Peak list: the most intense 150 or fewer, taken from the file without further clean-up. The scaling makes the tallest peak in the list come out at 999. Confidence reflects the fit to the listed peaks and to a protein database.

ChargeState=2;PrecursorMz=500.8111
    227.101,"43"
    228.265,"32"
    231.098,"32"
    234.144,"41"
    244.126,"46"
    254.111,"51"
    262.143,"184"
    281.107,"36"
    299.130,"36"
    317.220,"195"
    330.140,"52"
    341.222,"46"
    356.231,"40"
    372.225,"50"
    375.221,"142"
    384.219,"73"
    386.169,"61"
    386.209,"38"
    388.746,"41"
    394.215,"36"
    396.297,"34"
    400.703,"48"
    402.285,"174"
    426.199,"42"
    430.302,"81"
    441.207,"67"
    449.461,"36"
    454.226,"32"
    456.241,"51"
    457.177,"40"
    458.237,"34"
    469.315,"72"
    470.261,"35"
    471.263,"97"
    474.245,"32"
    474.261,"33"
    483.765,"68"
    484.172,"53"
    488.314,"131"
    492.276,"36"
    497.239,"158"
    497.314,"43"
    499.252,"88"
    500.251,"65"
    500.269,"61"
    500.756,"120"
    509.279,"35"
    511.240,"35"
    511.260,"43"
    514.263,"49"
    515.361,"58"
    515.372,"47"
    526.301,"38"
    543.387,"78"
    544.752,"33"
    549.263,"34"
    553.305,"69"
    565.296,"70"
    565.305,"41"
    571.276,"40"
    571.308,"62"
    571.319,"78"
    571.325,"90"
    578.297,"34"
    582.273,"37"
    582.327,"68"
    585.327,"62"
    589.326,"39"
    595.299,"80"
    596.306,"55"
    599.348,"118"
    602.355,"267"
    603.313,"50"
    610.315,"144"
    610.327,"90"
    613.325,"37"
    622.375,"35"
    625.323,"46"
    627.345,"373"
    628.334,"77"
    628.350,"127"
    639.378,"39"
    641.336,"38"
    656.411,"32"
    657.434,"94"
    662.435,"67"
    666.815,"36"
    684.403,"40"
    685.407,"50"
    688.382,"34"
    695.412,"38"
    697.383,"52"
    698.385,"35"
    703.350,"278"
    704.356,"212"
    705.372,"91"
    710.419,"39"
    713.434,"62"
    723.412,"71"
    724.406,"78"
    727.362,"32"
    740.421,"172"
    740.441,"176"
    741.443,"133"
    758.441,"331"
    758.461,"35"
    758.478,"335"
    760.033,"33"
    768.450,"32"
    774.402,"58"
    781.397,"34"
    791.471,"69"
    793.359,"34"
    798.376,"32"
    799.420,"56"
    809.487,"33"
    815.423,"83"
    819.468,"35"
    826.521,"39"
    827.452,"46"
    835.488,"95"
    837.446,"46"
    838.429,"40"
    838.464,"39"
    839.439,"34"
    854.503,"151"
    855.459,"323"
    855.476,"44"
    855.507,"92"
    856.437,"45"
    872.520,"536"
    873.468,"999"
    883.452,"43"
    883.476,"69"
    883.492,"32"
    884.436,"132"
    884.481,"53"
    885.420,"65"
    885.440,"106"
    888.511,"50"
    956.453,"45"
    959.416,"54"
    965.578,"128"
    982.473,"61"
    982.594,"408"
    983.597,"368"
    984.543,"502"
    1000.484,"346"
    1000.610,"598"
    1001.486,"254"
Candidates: {"KNTNIIGLK": "99%"}
PTMs: none
Elemental formula: C44H81N13O13
Cleavages seen: 7 of 8
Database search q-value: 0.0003
Stretches of unproven order: G7-L8
Fragment matches: precursor at 1000.61; y8 at 872.52; y7 at 758.48; y3 at 317.22; b8 at 854.50; y6 at 657.43; b8 isotope at 855.51; y4 at 430.30; b5 at 571.32; b7-NH3 at 724.41; y5 at 543.39; b7-H2O at 723.41; b5-H2O at 553.31; b4-NH3 at 441.21; b6 at 684.40; b4 at 458.24; a6 at 656.41
Likely interfering peptide: KDGVNLLDK, 2+, precursor 501.28. Ions: y3 at 375.22; b5 at 514.26; y5 at 602.36; b6 at 627.35; y7 at 758.44; b8 at 855.46; y8 at 873.47

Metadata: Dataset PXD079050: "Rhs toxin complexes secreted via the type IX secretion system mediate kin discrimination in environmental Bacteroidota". The sample material stems from Chryseobacterium nematophagum. Overnight culture supernatants were filtered and proteins precipitated with TCA, then digested with trypsin by FASP. Peptides were run by nanoLC on a C18 Aurora column coupled to a timsTOF HT in DDA-PASEF mode. The sample: material: culture supernatant (secreted proteins); time: overnight culture; extract: TCA precipitation. Digestion of the proteins employed trypsin. Acquisition instrument: timsTOF HT.